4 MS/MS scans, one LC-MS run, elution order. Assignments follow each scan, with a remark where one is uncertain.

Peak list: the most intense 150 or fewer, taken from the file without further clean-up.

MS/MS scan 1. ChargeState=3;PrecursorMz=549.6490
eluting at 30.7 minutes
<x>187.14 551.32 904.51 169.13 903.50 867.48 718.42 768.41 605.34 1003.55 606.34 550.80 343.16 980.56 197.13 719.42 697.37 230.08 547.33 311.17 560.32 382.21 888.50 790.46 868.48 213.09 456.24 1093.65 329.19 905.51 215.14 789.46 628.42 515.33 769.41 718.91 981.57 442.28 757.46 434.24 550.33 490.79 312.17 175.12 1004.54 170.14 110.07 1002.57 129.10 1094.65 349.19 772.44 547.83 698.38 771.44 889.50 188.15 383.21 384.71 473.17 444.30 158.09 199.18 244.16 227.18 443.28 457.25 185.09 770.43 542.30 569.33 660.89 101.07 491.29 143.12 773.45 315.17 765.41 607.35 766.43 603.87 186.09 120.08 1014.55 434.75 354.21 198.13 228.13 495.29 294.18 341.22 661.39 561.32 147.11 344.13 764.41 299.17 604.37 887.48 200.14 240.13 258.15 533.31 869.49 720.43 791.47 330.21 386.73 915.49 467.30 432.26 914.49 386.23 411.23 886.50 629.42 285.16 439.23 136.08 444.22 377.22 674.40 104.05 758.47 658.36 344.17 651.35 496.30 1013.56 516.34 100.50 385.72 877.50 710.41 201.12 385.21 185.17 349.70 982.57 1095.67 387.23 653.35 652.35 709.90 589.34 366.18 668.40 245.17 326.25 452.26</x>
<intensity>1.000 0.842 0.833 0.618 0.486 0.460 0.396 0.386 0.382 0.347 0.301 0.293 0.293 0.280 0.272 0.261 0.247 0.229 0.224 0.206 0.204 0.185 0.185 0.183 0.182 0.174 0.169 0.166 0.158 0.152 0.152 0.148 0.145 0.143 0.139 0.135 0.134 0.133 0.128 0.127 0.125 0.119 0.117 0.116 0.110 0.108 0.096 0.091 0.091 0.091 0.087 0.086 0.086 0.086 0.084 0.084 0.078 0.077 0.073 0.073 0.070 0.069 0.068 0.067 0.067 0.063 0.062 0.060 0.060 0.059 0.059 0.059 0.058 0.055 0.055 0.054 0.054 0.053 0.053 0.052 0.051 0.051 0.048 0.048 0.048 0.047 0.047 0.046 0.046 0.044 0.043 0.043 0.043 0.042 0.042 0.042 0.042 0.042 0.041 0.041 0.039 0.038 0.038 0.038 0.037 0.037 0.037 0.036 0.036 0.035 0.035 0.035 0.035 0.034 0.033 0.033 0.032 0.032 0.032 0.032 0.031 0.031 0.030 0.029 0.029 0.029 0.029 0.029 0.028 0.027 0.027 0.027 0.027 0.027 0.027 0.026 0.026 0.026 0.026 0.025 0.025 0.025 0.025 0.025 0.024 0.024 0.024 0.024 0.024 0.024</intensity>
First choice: IDNLIQLGHNVVVGR
Reliability: 80%
Also possible: another sequence or form, 20%
Fragment assignments:
m/z 175.12: y1
m/z 343.16: b3
m/z 456.24: b4
m/z 569.33: b5
m/z 697.37: b6
m/z 867.48: b8
m/z 1004.54: b9
m/z 158.09: y1-NH3
m/z 382.21: y7-NH3++
m/z 439.23: b4-NH3
m/z 551.32: b5-H2O
m/z 201.12: a2
m/z 315.17: a3
m/z 101.07: immonium Q
m/z 110.07: immonium H
m/z 457.25: b4 13C
m/z 698.38: b6 13C
m/z 868.48: b8 13C
m/z 869.49: b8 13C2

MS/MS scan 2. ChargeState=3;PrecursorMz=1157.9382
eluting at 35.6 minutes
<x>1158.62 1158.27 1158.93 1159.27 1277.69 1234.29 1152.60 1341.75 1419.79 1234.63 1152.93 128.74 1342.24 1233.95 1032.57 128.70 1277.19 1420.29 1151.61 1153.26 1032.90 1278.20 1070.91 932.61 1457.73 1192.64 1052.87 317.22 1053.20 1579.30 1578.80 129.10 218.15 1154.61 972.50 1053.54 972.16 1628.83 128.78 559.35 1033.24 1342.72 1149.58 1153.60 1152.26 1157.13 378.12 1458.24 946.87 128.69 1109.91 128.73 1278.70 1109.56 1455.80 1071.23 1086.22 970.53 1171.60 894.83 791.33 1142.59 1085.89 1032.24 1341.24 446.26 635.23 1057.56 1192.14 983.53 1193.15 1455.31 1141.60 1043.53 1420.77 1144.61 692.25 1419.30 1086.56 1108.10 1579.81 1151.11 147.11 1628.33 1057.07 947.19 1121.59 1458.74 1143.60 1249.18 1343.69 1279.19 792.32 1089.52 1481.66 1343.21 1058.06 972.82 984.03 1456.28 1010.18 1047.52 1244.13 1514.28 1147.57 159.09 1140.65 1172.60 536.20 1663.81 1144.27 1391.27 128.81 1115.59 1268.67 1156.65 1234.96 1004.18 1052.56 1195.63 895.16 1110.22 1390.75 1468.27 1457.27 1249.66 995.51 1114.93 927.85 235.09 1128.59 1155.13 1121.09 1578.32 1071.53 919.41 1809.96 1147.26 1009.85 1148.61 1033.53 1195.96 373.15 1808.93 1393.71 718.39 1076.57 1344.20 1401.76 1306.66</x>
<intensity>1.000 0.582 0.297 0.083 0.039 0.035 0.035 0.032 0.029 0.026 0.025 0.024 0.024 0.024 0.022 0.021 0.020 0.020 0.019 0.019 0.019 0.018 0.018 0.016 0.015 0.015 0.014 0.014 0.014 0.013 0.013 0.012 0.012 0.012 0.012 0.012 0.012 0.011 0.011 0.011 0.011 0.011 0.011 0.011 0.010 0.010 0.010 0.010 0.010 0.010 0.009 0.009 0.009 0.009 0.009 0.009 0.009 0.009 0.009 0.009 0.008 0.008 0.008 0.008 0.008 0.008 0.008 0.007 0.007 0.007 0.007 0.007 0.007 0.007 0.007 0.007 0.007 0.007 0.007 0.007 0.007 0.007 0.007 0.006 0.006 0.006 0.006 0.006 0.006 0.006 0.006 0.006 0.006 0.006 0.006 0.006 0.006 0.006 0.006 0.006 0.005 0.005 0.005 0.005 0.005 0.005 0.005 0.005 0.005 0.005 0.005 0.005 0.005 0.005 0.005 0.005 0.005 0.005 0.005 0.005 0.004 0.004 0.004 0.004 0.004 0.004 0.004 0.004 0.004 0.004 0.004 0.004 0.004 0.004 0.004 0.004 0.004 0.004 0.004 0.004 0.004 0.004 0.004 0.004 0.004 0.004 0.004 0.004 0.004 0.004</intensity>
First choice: MMDWAGVKGLAAKFPVRGANLSPSAQNDLEVAK
Reliability: 99%
Also possible: -
Monoisotopic mass: 3470.7803 Da
Precursor mass error: +3.6 ppm
Matched intensity: 13%
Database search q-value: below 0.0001
Fragment assignments:
m/z 147.11: y1
m/z 218.15: y2
m/z 317.22: y3
m/z 446.26: y4
m/z 559.35: y5
m/z 1171.60: y11
m/z 983.53: y19++
m/z 1057.07: y20++
m/z 1121.09: y21++
m/z 1192.14: y23++
m/z 1277.19: y25++
m/z 1341.24: y26++
m/z 1390.75: y27++
m/z 1419.30: y28++
m/z 378.12: b3
m/z 635.23: b5
m/z 692.25: b6
m/z 791.33: b7
m/z 919.41: b8
m/z 1089.52: b10
m/z 1151.11: b22++
m/z 129.10: y1-H2O
m/z 1268.67: y25-NH3++
m/z 1071.53: b10-H2O
m/z 1142.59: b22-NH3++
m/z 235.09: a2
m/z 1152.26: precursor-NH3+++
m/z 373.15: DWA internal
m/z 159.09: immonium W
m/z 792.32: b7 13C
m/z 984.03: y19++ 13C
m/z 1121.59: y21++ 13C
m/z 1152.60: precursor-NH3+++ 13C
m/z 1152.93: precursor-NH3+++ 13C2
m/z 1153.26: precursor-NH3+++ 13C3
m/z 1172.60: y11 13C
m/z 1192.64: y23++ 13C
m/z 1193.15: y23++ 13C2
m/z 1277.69: y25++ 13C
m/z 1278.20: y25++ 13C2
m/z 1278.70: y25++ 13C3

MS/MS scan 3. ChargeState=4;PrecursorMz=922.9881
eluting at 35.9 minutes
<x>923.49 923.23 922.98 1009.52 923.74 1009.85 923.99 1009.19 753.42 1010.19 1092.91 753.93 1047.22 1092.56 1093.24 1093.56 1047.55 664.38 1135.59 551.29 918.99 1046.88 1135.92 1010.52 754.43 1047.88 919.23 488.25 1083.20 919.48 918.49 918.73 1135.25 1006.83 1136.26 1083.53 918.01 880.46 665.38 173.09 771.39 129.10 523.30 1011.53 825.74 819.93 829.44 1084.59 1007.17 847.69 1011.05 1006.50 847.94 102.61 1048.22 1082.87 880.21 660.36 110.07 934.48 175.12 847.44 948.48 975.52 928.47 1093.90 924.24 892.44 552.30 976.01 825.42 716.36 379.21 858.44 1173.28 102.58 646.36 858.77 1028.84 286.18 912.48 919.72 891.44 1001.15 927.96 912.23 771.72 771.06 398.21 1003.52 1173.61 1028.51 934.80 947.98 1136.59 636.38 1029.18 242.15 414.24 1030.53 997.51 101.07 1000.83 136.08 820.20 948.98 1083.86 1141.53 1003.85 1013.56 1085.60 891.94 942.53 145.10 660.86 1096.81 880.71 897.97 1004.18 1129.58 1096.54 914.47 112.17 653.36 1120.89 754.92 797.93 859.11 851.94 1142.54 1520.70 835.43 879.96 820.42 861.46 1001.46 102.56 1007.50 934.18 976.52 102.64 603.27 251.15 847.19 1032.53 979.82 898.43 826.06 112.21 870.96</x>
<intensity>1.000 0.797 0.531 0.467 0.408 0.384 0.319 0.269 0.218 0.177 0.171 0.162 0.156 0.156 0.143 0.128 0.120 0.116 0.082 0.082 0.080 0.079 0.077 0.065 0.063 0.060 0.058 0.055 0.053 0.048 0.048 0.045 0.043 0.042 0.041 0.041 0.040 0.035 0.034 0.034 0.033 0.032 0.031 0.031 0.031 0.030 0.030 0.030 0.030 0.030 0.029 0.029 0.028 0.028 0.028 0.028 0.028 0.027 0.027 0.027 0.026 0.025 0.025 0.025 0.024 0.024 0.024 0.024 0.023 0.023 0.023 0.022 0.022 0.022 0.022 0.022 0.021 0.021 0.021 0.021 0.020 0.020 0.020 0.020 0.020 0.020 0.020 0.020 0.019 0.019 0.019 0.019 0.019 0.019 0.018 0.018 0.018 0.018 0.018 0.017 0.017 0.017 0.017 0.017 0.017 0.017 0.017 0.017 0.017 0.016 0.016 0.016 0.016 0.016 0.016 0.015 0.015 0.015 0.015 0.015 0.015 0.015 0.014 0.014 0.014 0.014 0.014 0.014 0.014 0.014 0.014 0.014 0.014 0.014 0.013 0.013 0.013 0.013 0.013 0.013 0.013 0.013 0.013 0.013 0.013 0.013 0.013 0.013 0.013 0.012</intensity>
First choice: TAIQHIPERTPFNYADLTDYREGQITSLALVR
Reliability: 90%
Also possible: -
Monoisotopic mass: 3687.9009 Da
Precursor mass error: +6.1 ppm
Matched intensity: 68%
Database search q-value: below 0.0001
Fragment assignments:
m/z 175.12: y1
m/z 753.42: y13++
m/z 861.46: y15++
m/z 918.01: y16++
m/z 975.52: y17++
m/z 1011.05: y18++
m/z 1009.19: y26+++
m/z 1046.88: y27+++
m/z 1135.25: y29+++
m/z 879.96: y30++++
m/z 173.09: b2
m/z 286.18: b3
m/z 414.24: b4
m/z 551.29: b5
m/z 664.38: b6
m/z 927.96: b16++
m/z 646.36: b6-H2O
m/z 145.10: a2
m/z 523.30: a5
m/z 636.38: a6
m/z 918.73: precursor-NH3++++
m/z 922.98: precursor++++
m/z 242.15: IQ internal
m/z 251.15: HI internal
m/z 379.21: IQH internal
m/z 101.07: immonium Q
m/z 110.07: immonium H
m/z 136.08: immonium Y
m/z 552.30: b5 13C
m/z 665.38: b6 13C
m/z 753.93: y13++ 13C
m/z 754.43: y13++ 13C2
m/z 754.92: y13++ 13C3
m/z 880.21: y30++++ 13C
m/z 880.46: y30++++ 13C2
m/z 880.71: y30++++ 13C3
m/z 918.99: precursor-NH3++++ 13C
m/z 919.23: precursor-NH3++++ 13C2
m/z 919.48: precursor-NH3++++ 13C3
m/z 923.23: precursor++++ 13C
m/z 923.49: precursor++++ 13C2
m/z 923.74: precursor++++ 13C3
m/z 928.47: b16++ 13C
m/z 1009.52: y26+++ 13C
m/z 1009.85: y26+++ 13C2
m/z 1010.19: y26+++ 13C3
m/z 1047.22: y27+++ 13C
m/z 1047.55: y27+++ 13C2
m/z 1047.88: y27+++ 13C3
m/z 1135.59: y29+++ 13C
m/z 1135.92: y29+++ 13C2
m/z 1136.26: y29+++ 13C3

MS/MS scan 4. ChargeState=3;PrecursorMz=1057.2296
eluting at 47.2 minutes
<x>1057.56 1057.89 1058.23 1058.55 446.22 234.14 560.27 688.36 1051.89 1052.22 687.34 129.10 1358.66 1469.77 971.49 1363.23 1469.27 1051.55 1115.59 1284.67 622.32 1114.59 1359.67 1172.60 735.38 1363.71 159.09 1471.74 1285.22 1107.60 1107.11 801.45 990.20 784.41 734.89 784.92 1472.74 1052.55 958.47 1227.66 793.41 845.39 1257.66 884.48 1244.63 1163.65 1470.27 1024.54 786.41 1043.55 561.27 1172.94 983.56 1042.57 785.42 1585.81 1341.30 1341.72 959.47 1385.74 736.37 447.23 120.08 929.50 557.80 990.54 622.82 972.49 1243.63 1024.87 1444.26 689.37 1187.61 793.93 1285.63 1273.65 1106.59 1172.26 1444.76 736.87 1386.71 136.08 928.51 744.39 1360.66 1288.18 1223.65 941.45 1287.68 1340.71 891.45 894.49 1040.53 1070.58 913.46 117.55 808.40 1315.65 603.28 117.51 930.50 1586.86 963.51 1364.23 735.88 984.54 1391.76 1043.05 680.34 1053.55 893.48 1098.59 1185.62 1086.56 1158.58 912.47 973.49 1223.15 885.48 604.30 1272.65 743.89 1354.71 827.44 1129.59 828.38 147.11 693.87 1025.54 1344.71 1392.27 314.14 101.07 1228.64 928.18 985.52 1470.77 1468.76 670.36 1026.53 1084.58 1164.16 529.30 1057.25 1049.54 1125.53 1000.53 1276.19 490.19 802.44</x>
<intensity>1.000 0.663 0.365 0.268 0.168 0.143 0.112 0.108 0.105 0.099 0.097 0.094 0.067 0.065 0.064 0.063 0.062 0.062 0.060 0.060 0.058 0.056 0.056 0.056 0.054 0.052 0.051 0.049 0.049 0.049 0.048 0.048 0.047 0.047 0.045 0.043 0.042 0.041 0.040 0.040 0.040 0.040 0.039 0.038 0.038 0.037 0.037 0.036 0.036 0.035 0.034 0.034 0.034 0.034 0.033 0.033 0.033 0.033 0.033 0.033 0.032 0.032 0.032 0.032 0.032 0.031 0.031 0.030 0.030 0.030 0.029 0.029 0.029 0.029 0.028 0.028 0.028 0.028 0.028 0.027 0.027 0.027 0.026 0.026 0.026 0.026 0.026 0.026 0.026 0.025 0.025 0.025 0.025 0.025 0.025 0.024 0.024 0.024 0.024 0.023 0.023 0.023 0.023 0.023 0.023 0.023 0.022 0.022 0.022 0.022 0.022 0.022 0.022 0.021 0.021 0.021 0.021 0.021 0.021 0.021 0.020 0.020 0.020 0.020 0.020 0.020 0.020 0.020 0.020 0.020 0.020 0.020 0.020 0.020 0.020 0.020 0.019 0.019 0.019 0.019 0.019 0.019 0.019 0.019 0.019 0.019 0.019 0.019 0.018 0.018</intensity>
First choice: VCGETLNQIKWLTVILDEGQQIKNPDSK
Reliability: 99%
Also possible: -
Monoisotopic mass: 3168.6489 Da
Precursor mass error: +5.7 ppm
Matched intensity: 34%
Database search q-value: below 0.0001
Fragment assignments:
m/z 147.11: y1
m/z 234.14: y2
m/z 446.22: y4
m/z 560.27: y5
m/z 688.36: y6
m/z 801.45: y7
m/z 929.50: y8
m/z 1114.59: y10
m/z 557.80: y10++
m/z 1243.63: y11
m/z 622.32: y11++
m/z 1358.66: y12
m/z 1471.74: y13
m/z 736.37: y13++
m/z 1106.59: y19++
m/z 490.19: b5
m/z 603.28: b6
m/z 845.39: b8
m/z 958.47: b9
m/z 1086.56: b10
m/z 1272.65: b11
m/z 743.89: b13++
m/z 1468.76: b26++
m/z 129.10: y1-H2O
m/z 784.41: y7-NH3
m/z 912.47: y8-NH3
m/z 1040.53: y9-NH3
m/z 734.89: b13-H2O++
m/z 735.38: b13-NH3++
m/z 1051.55: precursor-NH3+++
m/z 101.07: immonium Q
m/z 159.09: immonium W
m/z 447.23: y4 13C
m/z 561.27: y5 13C
m/z 622.82: y11++ 13C
m/z 735.88: b13-NH3++ 13C
m/z 736.87: y13++ 13C
m/z 744.39: b13++ 13C
m/z 785.42: y7-NH3 13C
m/z 930.50: y8 13C
m/z 959.47: b9 13C
m/z 1051.89: precursor-NH3+++ 13C
m/z 1052.22: precursor-NH3+++ 13C2
m/z 1052.55: precursor-NH3+++ 13C3
m/z 1115.59: y10 13C
m/z 1244.63: y11 13C
m/z 1273.65: b11 13C
m/z 1359.67: y12 13C
m/z 1360.66: y12 13C2
m/z 1469.27: b26++ 13C
m/z 1469.77: b26++ 13C2
m/z 1470.27: b26++ 13C3
m/z 1472.74: y13 13C

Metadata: The sample under study is from Akkermansia muciniphila ATCC BAA-835. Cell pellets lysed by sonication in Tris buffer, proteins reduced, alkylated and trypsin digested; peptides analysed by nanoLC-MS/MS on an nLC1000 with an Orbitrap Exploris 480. Conditions of this sample: strain: MucT (ATCC BAA-835); material: cells; medium: basal medium; treatment: vehicle control; time: 21 h. Digestion protease: trypsin. The fragmentation method was HCD, and the measurements were made on Orbitrap Exploris 480.